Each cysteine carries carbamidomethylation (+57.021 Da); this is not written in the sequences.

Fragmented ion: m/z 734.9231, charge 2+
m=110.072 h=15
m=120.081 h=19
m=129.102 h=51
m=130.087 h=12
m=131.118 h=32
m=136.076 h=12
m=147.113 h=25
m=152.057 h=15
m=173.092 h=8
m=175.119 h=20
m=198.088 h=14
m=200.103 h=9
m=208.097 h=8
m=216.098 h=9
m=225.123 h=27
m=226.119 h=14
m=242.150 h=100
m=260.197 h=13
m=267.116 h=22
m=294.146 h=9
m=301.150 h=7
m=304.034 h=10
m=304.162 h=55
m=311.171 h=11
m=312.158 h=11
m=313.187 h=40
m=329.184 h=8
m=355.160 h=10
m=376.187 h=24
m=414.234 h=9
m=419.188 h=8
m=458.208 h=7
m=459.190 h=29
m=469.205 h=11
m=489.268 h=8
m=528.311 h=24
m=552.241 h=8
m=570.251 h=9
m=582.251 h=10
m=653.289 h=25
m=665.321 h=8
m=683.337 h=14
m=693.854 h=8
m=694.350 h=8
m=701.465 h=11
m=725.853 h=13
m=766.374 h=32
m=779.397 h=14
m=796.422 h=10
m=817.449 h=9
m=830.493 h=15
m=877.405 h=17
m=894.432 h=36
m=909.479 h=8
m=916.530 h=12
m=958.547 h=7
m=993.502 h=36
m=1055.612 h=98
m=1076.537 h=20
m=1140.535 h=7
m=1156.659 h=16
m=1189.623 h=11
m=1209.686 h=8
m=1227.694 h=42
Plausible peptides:
#1 IQATPQENTLLLK [0.99]
Molecular formula: C65H113N17O21; Calculated mass: 1467.8297 Da; Mass error: +1.3 ppm; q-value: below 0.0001; From protein: Integral membrane bound transporter domain-containing protein (HCBAA847_1294, A0AAI8MP76); Residues: 587-599; Species: Helicobacter cinaedi; Neutral mass: 1467.832 Da; Residues the ladder does not order: I1-Q2, E7-L11
Peak identities:
b2: 242.15
y9: 1055.61
y1-H2O: 129.10
y11: 1227.69
b3: 313.19
b2-NH3: 225.12
y1: 147.11
y9²⁺: 528.31
y10: 1156.66
y7: 830.49
internal-PQENTL: 683.34
y2: 260.20
y1-NH3: 130.09
internal-NTL-H2O: 311.17
internal-PQEN: 469.21
internal-PQE: 355.16
internal-PQENT: 570.25
b4: 414.23
internal-NTL: 329.18
y11-H2O: 1209.69
y8: 958.55
internal-QAT: 301.15

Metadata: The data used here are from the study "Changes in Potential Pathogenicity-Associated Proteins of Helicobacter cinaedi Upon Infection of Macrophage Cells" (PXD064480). The biological source of the sample is Helicobacter cinaedi CCUG 18818 = ATCC BAA-847. Sample details: strain: ATCC BAA-847. Proteolytic enzyme: trypsin. Run on Q Exactive HF.